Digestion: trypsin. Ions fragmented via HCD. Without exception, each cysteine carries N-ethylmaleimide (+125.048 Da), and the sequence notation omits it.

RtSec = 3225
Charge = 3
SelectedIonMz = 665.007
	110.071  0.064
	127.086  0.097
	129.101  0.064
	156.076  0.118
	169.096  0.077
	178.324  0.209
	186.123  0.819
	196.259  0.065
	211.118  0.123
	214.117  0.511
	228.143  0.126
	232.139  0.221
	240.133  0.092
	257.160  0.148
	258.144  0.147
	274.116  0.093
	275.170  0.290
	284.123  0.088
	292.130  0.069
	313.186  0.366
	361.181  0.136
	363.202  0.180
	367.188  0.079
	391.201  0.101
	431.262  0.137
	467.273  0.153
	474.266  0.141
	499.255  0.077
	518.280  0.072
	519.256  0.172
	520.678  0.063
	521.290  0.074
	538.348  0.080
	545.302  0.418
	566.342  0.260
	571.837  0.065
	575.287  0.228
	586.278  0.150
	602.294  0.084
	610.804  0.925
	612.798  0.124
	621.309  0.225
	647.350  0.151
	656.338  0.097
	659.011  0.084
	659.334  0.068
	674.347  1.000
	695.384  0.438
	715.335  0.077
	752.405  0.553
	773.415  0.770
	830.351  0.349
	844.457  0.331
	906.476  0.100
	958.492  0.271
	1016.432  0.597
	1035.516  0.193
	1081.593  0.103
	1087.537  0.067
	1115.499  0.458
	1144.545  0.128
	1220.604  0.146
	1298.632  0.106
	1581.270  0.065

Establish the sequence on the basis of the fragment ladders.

Given a precursor m/z of 665.007 and a charge of 3+, the neutral mass equals 1991.999 Da.

Beginning at water plus a proton (19.018), read the y ions from the C-terminus:
y2 232.139: +213.121 = a gap, perhaps G + R, or N + V
y3 361.181: +129.042 = E
y4 474.266: +113.085 = L/I
y5 545.302: +71.036 = A
y6 674.347: +129.045 = E
y7 773.415: +99.068 = V
y8 844.457: +71.042 = A
y9 958.492: +114.035 = N
y10 1087.537: +129.045 = E
y11 1144.545: +57.008 = G
y13 1298.632: +154.087 = a gap, perhaps G + P
Step from the last y ion to MH+: 694.37 = a gap, left open

b ions in order from the N-terminus, measured from a proton (1.007):
b2 228.143: +227.136 = a gap, perhaps A + R, or L/I + N, or Q + V
b(n) 467.273: +239.130 = a gap, left open
b(n) 566.342: +99.069 = V
b(n) 695.384: +129.042 = E
b(n) 752.405: +57.021 = G
b(n) 906.476: +154.071 = a gap, perhaps G + P
b(n) 1035.516: +129.040 = E
b(n) 1220.604: +185.088 = a gap, perhaps A + N, or G + Q

Between the cleavages of b 752.405 and y 1144.545, by the precursor mass: 97.06 = P

Together the steps give [227.136][239.130]VEGPGENAVEALE[213.121], with each open stretch written as its mass. L is written for L/I.

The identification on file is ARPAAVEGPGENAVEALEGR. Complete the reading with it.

The gap of 227.136 is AR, calculated 227.138.
The gap of 239.130 is PAA, calculated 239.127.
The gap of 213.121 is GR, calculated 213.123.
Peptide mass: 1992.002 Da (calculated).

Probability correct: 99%
Annotation: 169.096 [int(PA)] | 211.118 [b2-NH3] | 228.143 [b2] | 232.139 [y2] | 240.133 [int(PAA)] | 284.123 [int(EGP)] | 361.181 [y3] | 467.273 [b5] | 474.266 [y4] | 538.348 [a6] | 545.302 [y5] | 566.342 [b6] | 575.287 [b12^2+] | 602.294 [b13-NH3^2+] | 610.804 [b13^2+] | 612.798 [y12-NH3^2+] | 621.309 [y12^2+] | 656.338 [y6-H2O] | 659.011 [prec-H2O^3+] | 659.334 [prec-NH3^3+] | 674.347 [y6] | 695.384 [b7] | 752.405 [b8] | 773.415 [y7] | 844.457 [y8] | 906.476 [b10] | 958.492 [y9] | 1035.516 [b11] | 1087.537 [y10] | 1144.545 [y11] | 1220.604 [b13] | 1298.632 [y13]